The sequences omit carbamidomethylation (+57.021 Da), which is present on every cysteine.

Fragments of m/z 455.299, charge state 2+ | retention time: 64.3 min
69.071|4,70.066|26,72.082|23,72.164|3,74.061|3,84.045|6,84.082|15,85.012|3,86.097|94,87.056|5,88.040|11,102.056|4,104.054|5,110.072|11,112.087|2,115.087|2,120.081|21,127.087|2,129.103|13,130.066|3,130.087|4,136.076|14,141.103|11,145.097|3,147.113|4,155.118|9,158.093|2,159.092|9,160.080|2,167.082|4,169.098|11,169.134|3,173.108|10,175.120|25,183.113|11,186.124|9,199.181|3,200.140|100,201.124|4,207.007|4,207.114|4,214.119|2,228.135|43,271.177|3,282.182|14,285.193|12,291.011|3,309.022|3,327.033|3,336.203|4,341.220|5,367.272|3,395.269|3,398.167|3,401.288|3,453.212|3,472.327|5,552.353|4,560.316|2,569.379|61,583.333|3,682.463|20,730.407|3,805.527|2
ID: NIIPALIR, firm, 99%
Elemental formula: C42H76N12O10 | Calculated monoisotopic mass: 908.5807 Da | Share of listed intensity explained: 63% | Bonds covered: 5 of 7 | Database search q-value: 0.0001 | Source protein: ATP phosphoribosyltransferase (hisG, Q1Q1F2) | Residues: 267-274 | Protein's organism: Kuenenia stuttgartiensis | Precursor neutral mass: 908.583 Da
Peak assignments:
P immonium: 70.066
L/I immonium: 86.097
a1: 87.056
R-NH3 immonium: 112.087
internal PA-CO: 141.103
y1-NH3: 158.093
internal PA: 169.098
y1: 175.120
a2: 200.140
b2: 228.135
y2-NH3: 271.177
internal IPA: 282.182
y5++: 285.193
b3: 341.220
internal IIPA: 395.269
y3: 401.288
y4: 472.327
y5-NH3: 552.353
y5: 569.379
y6: 682.463

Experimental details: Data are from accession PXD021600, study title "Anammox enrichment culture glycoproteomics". Species listed for the study: Candidatus Kuenenia stuttgartensis and Candidatus Brocadia sapporoensis. Bead-beating lysis, TCA precipitation, reduction/alkylation, trypsin digestion, HLB desalting, optional ZIC glycopeptide enrichment or in-gel digestion; nanoLC C18 on Q Exactive Plus, DDA top10 (MS2 17K or 140K resolution). Sample conditions: material: enrichment culture biomass. The digestion used trypsin. Fragmented using HCD.